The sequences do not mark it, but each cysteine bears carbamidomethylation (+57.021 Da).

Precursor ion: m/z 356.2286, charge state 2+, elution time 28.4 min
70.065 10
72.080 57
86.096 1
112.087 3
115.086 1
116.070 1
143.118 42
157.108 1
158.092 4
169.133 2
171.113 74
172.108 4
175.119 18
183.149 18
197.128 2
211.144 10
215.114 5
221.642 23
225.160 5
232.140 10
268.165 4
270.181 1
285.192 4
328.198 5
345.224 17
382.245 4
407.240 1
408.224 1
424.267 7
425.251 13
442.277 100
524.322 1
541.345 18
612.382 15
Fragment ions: {"70.065": "Imm-P", "72.080": "Imm-V", "86.096": "Imm-L/I", "112.087": "Imm-R-NH3", "143.118": "a2", "157.108": "y1-H2O", "158.092": "y1-NH3", "169.133": "int. VP-CO", "171.113": "b2", "175.119": "y1", "183.149": "int. PL-CO", "197.128": "int. VP", "211.144": "int. PL", "215.114": "y2-NH3", "221.642": "y4++", "232.140": "y2", "268.165": "int. AVP", "270.181": "b3", "328.198": "y3-NH3", "345.224": "y3", "424.267": "y4-H2O", "425.251": "y4-NH3", "442.277": "y4", "524.322": "y5-NH3", "541.345": "y5", "612.382": "y6"}
Likeliest peptide: VAVPLGR
Estimated confidence: firm, 99%
Alternative assignments: none
Precursor error: -1.8 ppm
Share of listed intensity explained: 95%
Cleavages seen: 6 of 6
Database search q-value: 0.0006
Measured neutral mass: 710.443 Da
Stretches of unproven order: none

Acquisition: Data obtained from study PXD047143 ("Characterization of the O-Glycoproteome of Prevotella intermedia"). The specimen is from Prevotella intermedia ATCC 25611 = DSM 20706. The sample: strain: ATCC 25611. Digestion was done with trypsin. What were the spectra measured on? Orbitrap Fusion Lumos.